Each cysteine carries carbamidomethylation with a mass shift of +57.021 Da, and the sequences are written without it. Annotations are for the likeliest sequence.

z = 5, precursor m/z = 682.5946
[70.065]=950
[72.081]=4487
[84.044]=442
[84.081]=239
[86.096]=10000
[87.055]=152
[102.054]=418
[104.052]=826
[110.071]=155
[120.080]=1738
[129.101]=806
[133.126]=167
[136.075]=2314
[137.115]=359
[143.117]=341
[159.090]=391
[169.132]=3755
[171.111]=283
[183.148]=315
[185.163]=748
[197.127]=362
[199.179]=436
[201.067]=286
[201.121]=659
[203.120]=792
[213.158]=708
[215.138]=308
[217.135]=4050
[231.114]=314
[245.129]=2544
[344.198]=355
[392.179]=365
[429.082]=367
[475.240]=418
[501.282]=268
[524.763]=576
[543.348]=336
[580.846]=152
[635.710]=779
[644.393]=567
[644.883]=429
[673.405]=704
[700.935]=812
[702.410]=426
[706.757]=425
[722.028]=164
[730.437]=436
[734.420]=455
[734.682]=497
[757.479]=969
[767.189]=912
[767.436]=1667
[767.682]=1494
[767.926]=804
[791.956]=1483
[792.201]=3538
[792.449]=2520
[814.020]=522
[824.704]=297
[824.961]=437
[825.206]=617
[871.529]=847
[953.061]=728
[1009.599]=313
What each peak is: 644.39 = y10++, 700.94 = y11++, 757.48 = y12++, 814.02 = y13++, 871.53 = y14++, 953.06 = y15++, 635.71 = y15+++, 1009.60 = y16++, 673.41 = y16+++, 245.13 = b2, 344.20 = b3, 475.24 = b4, 217.14 = a2, 143.12 = AV-CO internal, 171.11 = AV internal, 185.16 = VL-CO internal, 203.12 = MV-CO internal, 213.16 = VL internal, 231.11 = MV internal, 392.18 = LYD internal, 70.07 = immonium P, 72.08 = immonium V, 84.04 = immonium E-H2O, 84.08 = immonium K-NH3, 86.10 = immonium L/I, 87.06 = immonium N, 102.05 = immonium E, 104.05 = immonium M, 120.08 = immonium F, 136.08 = immonium Y
Interpretation: LMVMEIRNAYAVLYDIILKNFEKLKKPR, 90%
Modifications: none
Chemical formula: C158H262N40O39S2
Share of listed intensity explained: 60%
Backbone bonds with an ion: 10 of 27
Protein's organism: Homo sapiens

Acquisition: Species sampled: Homo sapiens. Conditions of this sample: strain: U2OS; material: cells; method: SILAC labelling, Q Exactive. Proteins were subjected to digestion with trypsin. The experiment used HCD for fragmentation.